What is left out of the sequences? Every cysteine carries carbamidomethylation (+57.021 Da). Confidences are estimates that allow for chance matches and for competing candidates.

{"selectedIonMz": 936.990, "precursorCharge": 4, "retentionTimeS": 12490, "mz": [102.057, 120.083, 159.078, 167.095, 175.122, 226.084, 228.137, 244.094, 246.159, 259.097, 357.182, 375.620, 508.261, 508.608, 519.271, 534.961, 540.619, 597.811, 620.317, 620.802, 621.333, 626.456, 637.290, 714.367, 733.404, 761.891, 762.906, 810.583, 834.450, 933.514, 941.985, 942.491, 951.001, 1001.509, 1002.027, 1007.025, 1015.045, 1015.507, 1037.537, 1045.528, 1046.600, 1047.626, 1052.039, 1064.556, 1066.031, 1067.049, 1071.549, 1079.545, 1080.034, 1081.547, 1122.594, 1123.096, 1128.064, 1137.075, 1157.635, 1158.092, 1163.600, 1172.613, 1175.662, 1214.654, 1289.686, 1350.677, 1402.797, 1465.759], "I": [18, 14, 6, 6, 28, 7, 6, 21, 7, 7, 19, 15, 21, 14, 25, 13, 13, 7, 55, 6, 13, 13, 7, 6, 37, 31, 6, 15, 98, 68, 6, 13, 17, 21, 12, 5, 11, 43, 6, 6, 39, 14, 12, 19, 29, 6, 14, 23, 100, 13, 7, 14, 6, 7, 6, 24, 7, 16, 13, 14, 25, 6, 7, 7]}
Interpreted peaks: 175.122 y1 +R, 246.159 y2 +A, 519.271 y4 +CL, 620.317 y5 +T, 733.404 y6 +L, 834.450 y7 +T, 933.514 y8 +V, 1046.600 y9 +L, 1175.662 y10 +E, 1289.686 y11 +N, 1402.797 y12 +L, 1015.045 y18(2+), 540.619 b14(3+), 951.001 b17(2+) +PPS, 1015.507 b18(2+) +E, 1080.034 b19(2+) +E, 1157.635 y10-H2O, 941.985 b17-H2O(2+), 942.491 b17-NH3(2+), 1007.025 b18-NH3(2+), 1071.549 b19-NH3(2+), 1128.064 b20-NH3(2+), 1163.600 b21-NH3(2+), 226.084 int NE-H2O, 244.094 int NE, 120.083 F immonium
Candidates:
1. (+43.01)-KSGNTFRPEVHLLPPPSEELALNELVTLTCLAR	probable
PTMs: carbamylation on the N-terminus; Explained intensity: 59%; Backbone bonds with an ion: 16 of 32; Measured neutral mass: 3743.931 Da; Residues the ladder does not order: K1-P14, P16-S17, L20-A21, C30-L31

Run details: Sample origin: Homo sapiens. Sample details: material: induced sputum supernatant. The technique used to fragment the peptides was HCD.